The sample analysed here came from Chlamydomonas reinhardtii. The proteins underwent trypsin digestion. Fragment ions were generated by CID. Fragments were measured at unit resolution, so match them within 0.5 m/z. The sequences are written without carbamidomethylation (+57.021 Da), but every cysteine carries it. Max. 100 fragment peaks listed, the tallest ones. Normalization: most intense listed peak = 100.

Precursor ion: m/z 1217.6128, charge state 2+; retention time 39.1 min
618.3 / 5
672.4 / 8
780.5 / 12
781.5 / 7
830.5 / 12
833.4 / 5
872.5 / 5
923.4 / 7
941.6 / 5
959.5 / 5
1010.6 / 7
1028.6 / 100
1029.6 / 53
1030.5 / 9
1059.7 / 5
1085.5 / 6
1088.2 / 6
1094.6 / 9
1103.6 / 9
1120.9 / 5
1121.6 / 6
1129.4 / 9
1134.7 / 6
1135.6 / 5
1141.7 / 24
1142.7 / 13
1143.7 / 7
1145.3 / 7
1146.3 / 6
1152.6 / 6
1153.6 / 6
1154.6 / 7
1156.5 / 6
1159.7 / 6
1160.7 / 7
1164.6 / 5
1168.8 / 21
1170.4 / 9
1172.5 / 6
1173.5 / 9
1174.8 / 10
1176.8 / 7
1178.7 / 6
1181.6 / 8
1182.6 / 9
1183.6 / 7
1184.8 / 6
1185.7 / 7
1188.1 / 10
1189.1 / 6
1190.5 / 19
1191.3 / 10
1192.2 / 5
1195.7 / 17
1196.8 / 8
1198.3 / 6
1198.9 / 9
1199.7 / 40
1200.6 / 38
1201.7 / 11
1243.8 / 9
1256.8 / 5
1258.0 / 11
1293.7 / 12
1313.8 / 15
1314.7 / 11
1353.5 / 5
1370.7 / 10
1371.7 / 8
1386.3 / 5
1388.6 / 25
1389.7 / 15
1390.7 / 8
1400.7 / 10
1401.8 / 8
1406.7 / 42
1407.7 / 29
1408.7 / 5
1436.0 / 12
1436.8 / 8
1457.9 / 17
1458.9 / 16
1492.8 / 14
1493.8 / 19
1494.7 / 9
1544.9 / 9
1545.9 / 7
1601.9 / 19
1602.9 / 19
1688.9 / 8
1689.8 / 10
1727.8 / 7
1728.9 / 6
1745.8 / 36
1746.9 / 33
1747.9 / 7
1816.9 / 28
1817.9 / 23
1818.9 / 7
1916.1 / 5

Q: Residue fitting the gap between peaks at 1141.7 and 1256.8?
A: The distance between the peaks is 115.1, which fits the residue mass of aspartate (D), 115.0.

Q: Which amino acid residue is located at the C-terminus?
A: Lysine, symbol K.

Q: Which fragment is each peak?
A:
618.3	b6
830.5	y8
833.4	b9
872.5	b10-H2O
959.5	b11-H2O
1010.6	y10-H2O
1028.6	y10
1029.6	y10 isotope
1094.6	y24++
1103.6	b13-H2O
1121.6	b13
1141.7	y11
1142.7	y11 isotope
1160.7	b14-H2O
1178.7	b14
1256.8	y12
1293.7	b15
1313.8	y13
1314.7	y13 isotope
1388.6	b16-H2O
1400.7	y14
1401.8	y14 isotope
1406.7	b16
1407.7	b16 isotope
1457.9	y15
1458.9	y15 isotope
1544.9	y16
1545.9	y16 isotope
1601.9	y17
1602.9	y17 isotope
1688.9	y18
1689.8	y18 isotope
1727.8	y19-H2O
1745.8	y19
1746.9	y19 isotope
1816.9	y20
1817.9	y20 isotope
1916.1	y21

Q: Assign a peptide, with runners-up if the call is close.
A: {"FVNSAVAGSGSGSGDLPTGTQQVVAK": "secure"}

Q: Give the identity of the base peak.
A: Ion: y10. m/z: 1028.6. Corresponds to the last 10 residues (PTGTQQVVAK), charge 1+.